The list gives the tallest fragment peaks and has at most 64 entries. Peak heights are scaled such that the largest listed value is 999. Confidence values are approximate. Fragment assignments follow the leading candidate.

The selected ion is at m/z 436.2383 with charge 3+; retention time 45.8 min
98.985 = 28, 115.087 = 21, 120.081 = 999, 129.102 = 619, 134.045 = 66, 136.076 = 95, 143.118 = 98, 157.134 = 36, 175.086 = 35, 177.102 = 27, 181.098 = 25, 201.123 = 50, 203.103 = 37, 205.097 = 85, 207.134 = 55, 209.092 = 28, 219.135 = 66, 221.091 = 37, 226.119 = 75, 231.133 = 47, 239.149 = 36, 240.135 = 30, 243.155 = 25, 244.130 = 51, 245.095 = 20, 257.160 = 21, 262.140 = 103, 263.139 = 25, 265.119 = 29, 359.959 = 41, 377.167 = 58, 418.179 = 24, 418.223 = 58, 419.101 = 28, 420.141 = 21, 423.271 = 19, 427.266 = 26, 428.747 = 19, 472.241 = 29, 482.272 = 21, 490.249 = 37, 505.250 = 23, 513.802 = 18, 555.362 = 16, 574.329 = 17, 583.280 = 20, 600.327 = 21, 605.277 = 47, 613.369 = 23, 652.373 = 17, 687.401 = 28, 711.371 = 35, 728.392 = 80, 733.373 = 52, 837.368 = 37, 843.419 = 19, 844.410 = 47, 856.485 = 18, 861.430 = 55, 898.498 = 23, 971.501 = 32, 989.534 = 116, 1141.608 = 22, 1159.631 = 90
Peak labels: F immonium = 120.081 | y1 = 134.045 | a2 = 177.102 | b2 = 205.097 | y2-H2O = 244.130 | int KQ = 257.160 | y2 = 262.140 | y3 = 377.167 | int GIKQ = 427.266 | y4-H2O = 472.241 | y4 = 490.249 | b5 = 574.329 | y5 = 605.277 | y6 = 733.373 | y7-H2O = 843.419 | y7-NH3 = 844.410 | y7 = 861.430 | y8 = 989.534 | y10 = 1159.631
Proposed peptide: FGIKQKDIDKD
Estimated confidence: 0.99
Elemental formula: C58H95N15O19
Monoisotopic mass: 1305.6929 Da
Error: +0.2 ppm
Intensity explained: 47%
Bond coverage: 10 of 10
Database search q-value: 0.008
Taxon: Homo sapiens
Observed mass: 1305.693 Da

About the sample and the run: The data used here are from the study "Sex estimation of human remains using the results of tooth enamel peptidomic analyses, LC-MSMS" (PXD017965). Sample source (organism): Homo sapiens. The study tests whether LC-MS/MS peptidomics of tooth enamel can estimate the sex of human remains by detecting X- and Y-chromosome amelogenin peptides. Teeth from 23 individuals of different archaeological age, preservation state and tooth generation (deciduous and permanent) were acid-etched and analysed. Two teeth were etched three times in succession; the others were etched once. Enamel etched with 1.5 M HCl (three 4-min or one 10-min incubation), dried, desalted on SDB-XC StageTips; nanoLC on 50 cm C18 column, Q Exactive Plus, data-dependent HCD MS/MS. The sample: material: tooth enamel (archaeological remains). Note that the peptides were measured with no protease digestion.